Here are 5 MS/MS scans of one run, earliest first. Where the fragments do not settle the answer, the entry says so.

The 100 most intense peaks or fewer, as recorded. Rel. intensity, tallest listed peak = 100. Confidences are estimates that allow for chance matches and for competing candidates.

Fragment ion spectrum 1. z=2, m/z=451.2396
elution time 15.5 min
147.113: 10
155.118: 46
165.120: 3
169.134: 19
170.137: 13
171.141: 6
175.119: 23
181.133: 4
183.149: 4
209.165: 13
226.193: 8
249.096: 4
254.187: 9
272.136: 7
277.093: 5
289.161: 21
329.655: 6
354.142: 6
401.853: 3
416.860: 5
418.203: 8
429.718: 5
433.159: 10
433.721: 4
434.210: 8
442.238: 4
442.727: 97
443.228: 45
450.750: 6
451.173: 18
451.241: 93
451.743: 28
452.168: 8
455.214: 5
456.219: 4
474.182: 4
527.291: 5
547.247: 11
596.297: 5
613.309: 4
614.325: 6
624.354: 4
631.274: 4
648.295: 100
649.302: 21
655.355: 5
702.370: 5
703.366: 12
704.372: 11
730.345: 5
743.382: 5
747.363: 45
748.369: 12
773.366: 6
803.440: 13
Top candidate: (+26)-KVTEENR
Chance of being right: 0.90
Competing matches: none close
Calculated monoisotopic mass: 900.4665 Da
Bond coverage: 6 of 6
From protein: Thrombospondin-1 (Thbs1, P35441)
Taxon: Mus musculus
Precursor neutral mass: 900.465 Da
Residues the ladder does not order: none
Explained peaks: 155.118 b1; 175.119 y1; 226.193 a2; 254.187 b2; 272.136 y2-NH3; 289.161 y2; 418.203 y3; 442.238 prec-H2O^2+; 442.727 prec-NH3^2+; 443.228 prec-NH3^2+ isotope; 451.241 prec^2+; 451.743 prec^2+ isotope; 474.182 TEEN internal; 547.247 y4; 596.297 b5-NH3; 631.274 y5-NH3; 648.295 y5; 649.302 y5 isotope; 730.345 y6-NH3; 747.363 y6; 748.369 y6 isotope

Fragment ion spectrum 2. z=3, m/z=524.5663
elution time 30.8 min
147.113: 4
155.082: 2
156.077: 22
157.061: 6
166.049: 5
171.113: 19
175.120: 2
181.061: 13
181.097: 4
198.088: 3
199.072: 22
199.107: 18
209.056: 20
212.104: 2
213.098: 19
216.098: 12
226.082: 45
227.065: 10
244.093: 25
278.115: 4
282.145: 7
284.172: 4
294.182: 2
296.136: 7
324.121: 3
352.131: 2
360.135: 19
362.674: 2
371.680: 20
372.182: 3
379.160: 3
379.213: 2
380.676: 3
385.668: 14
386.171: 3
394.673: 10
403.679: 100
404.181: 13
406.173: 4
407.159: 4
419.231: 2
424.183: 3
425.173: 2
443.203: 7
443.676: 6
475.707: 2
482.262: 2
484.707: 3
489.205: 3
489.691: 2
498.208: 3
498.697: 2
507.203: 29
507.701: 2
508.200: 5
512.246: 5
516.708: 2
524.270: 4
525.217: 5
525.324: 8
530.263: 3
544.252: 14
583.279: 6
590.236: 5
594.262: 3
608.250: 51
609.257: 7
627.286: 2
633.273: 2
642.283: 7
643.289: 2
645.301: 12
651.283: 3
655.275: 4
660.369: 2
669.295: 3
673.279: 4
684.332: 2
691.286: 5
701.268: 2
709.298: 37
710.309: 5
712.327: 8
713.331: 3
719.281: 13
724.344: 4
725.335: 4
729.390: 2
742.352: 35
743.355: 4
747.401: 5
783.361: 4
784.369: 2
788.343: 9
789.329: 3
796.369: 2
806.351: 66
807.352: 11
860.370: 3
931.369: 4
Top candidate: ERPEAEAM(ox)C(cam)TSFK
Chance of being right: 0.90
Competing matches: none close
Calculated monoisotopic mass: 1570.6756 Da
Bond coverage: 7 of 12
From protein: Albumin (Alb, P07724)
Taxon: Mus musculus
Precursor neutral mass: 1570.677 Da
Residues the ladder does not order: E1-E4, M8-C9, T10-S11
Explained peaks: 147.113 y1; 294.182 y2; 482.262 y4; 512.246 b4; 583.279 b5; 684.332 a6; 712.327 b6; 713.331 b6 isotope; 725.335 y6-CH4SO; 783.361 b7; 784.369 b7 isotope; 789.329 y6; 796.369 y7-CH4SO; 860.370 y7

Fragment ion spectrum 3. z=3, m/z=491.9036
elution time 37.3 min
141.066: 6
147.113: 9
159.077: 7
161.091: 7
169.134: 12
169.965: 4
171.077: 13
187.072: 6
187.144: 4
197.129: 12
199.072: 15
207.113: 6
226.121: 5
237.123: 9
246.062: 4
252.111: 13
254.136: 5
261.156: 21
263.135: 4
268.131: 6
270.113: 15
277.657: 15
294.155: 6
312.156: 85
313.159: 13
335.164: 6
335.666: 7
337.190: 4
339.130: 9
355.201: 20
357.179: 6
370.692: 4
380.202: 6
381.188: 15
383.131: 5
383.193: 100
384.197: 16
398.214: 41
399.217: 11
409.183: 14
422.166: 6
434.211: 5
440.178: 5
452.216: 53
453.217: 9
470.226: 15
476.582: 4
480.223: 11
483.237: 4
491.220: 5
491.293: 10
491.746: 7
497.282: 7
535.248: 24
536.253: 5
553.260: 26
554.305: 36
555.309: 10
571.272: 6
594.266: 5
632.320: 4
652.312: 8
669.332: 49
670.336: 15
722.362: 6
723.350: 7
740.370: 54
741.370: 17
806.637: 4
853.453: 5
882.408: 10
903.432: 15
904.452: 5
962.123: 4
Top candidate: (+26)-LGDASTYADGVHNK
Chance of being right: 0.90
Competing matches: none close
Calculated monoisotopic mass: 1472.6896 Da
Bond coverage: 12 of 13
From protein: Apolipoprotein A-IV (Apoa4, P06728)
Taxon: Mus musculus
Precursor neutral mass: 1472.689 Da
Residues the ladder does not order: L1-G2
Explained peaks: 141.066 AS-H2O internal; 147.113 y1; 159.077 AS internal; 169.134 a2; 187.072 DA internal; 197.129 b2; 252.111 HN internal; 261.156 y2; 277.657 y5^2+; 294.155 GVH internal; 312.156 b3; 313.159 b3 isotope; 335.164 y6^2+; 355.201 a4; 370.692 y7^2+; 380.202 y3-H2O; 381.188 y3-NH3; 383.193 b4; 384.197 b4 isotope; 398.214 y3; 399.217 y3 isotope; 409.183 DGVH internal; 452.216 y8^2+; 470.226 b5; 497.282 y4; 553.260 b6-H2O; 554.305 y5; 555.309 y5 isotope; 571.272 b6; 652.312 y6-NH3; 669.332 y6; 670.336 y6 isotope; 722.362 y7-H2O; 723.350 y7-NH3; 740.370 y7; 741.370 y7 isotope; 903.432 y8

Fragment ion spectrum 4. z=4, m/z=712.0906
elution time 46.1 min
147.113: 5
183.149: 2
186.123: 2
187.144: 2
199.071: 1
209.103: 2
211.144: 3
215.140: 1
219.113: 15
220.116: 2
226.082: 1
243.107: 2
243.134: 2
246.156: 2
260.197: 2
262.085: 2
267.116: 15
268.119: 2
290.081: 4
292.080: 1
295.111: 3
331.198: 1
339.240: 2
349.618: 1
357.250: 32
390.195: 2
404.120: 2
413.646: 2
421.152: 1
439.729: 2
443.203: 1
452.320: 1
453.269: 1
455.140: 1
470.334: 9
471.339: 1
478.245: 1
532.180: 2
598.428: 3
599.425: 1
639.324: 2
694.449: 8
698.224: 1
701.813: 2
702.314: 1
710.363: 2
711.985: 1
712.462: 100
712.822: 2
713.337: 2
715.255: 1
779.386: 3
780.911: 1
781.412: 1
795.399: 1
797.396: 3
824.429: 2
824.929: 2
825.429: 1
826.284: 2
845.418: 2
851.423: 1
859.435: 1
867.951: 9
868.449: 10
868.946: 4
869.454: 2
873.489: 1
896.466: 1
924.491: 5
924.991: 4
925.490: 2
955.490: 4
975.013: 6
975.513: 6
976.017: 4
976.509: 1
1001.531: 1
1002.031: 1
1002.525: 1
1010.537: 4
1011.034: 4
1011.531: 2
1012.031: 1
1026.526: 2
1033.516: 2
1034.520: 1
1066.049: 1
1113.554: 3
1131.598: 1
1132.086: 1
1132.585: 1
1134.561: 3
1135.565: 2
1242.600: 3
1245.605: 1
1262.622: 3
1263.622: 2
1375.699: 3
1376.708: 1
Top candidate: YMC(cam)ENQATISSK(cam)LQTC(cam)C(cam)DKPLLK
Chance of being right: 0.75
Competing matches: none close
Precursor neutral mass: 2844.333 Da
Explained peaks: 147.113 y1; 187.144 y3^2+; 260.197 y2; 267.116 a2; 268.119 a2 isotope; 295.111 b2; 339.240 KPL internal; 452.320 y4-H2O; 455.140 b3; 470.334 y4; 471.339 y4 isotope; 532.180 C(cam)ENQ internal; 598.428 y5; 698.224 b5; 780.911 y12^2+; 781.412 y12^2+ isotope; 824.429 y13^2+; 824.929 y13^2+ isotope; 825.429 y13^2+ 2nd isotope; 826.284 b6; 859.435 y14-NH3^2+; 867.951 y14^2+; 868.449 y14^2+ isotope; 868.946 y14^2+ 2nd isotope; 869.454 y14^2+ 3rd isotope; 873.489 y7; 924.491 y15^2+; 924.991 y15^2+ isotope; 925.490 y15^2+ 2nd isotope; 975.013 y16^2+; 975.513 y16^2+ isotope; 976.017 y16^2+ 2nd isotope; 1001.531 y17-H2O^2+; 1002.031 y17-H2O^2+ isotope; 1002.525 y17-H2O^2+ 2nd isotope; 1010.537 y17^2+; 1011.034 y17^2+ isotope; 1011.531 y17^2+ 2nd isotope; 1012.031 y17^2+ 3rd isotope; 1033.516 y8; 1034.520 y8 isotope; 1066.049 y18-NH3^2+; 1131.598 y19^2+; 1134.561 y9; 1135.565 y9 isotope; 1245.605 y10-NH3; 1262.622 y10; 1263.622 y10 isotope; 1375.699 y11; 1376.708 y11 isotope

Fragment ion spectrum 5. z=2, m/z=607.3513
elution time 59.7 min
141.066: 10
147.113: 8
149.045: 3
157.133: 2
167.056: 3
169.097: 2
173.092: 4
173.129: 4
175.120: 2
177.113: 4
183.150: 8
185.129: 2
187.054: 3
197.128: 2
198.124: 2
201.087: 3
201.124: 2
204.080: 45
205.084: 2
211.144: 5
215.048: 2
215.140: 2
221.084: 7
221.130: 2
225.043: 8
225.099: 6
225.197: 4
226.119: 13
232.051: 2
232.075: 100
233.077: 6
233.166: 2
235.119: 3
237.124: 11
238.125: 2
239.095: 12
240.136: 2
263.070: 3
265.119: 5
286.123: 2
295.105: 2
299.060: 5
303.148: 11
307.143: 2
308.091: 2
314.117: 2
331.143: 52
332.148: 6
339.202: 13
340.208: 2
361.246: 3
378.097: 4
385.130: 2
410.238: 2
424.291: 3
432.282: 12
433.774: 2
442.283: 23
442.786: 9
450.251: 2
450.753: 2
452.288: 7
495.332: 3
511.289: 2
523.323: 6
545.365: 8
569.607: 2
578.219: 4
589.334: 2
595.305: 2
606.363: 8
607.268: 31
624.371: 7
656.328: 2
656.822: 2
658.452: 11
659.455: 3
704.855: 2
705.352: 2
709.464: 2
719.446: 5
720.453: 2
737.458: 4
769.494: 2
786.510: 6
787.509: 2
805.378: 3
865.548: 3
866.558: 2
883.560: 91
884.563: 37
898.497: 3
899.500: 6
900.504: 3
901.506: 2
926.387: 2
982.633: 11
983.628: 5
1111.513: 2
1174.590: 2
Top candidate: C(cam)AVPQLIATLK
Chance of being right: 0.99
Competing matches: none close
Calculated monoisotopic mass: 1212.6900 Da
Bond coverage: 8 of 10
From protein: Platelet factor 4 (Pf4, Q9Z126)
Taxon: Mus musculus
Precursor neutral mass: 1212.688 Da
Residues the ladder does not order: C1-A2, T9-L10
Explained peaks: 147.113 y1; 157.133 IA-CO internal; 173.092 AT internal; 185.129 IA internal; 197.128 VP internal; 198.124 PQ-CO internal; 204.080 a2; 205.084 a2 isotope; 215.140 TL internal; 226.119 PQ internal; 232.075 b2; 233.077 b2 isotope; 303.148 a3; 331.143 b3; 332.148 b3 isotope; 339.202 PQL internal; 340.208 PQL internal isotope; 361.246 y3; 432.282 y4; 433.774 y8-NH3^2+; 442.283 y8^2+; 442.786 y8^2+ isotope; 452.288 PQLI internal; 523.323 PQLIA internal; 545.365 y5; 624.371 PQLIAT internal; 658.452 y6; 659.455 y6 isotope; 786.510 y7; 787.509 y7 isotope; 865.548 y8-H2O; 866.558 y8-H2O isotope; 883.560 y8; 884.563 y8 isotope; 982.633 y9; 983.628 y9 isotope

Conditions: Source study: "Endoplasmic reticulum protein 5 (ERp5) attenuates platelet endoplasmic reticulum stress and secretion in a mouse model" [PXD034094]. The sample was obtained from Mus musculus. The study asks how loss of the intracellular protein disulphide isomerase ERp5 (Pdia6) affects platelet ER stress and secretion, using mice with a platelet-specific ERp5 knockout (Pf4Cre+/ERp5fl/fl) and wild-type controls. Platelet lysates and thrombin-activated releasates were profiled by label-free proteomics. Experimental condition: genotype: wild type; material: platelet releasate; treatment: thrombin 0.5 U/ml; time: 5 min; sex: male. Protein digestion was performed with trypsin. Measured on Q Exactive HF (HCD).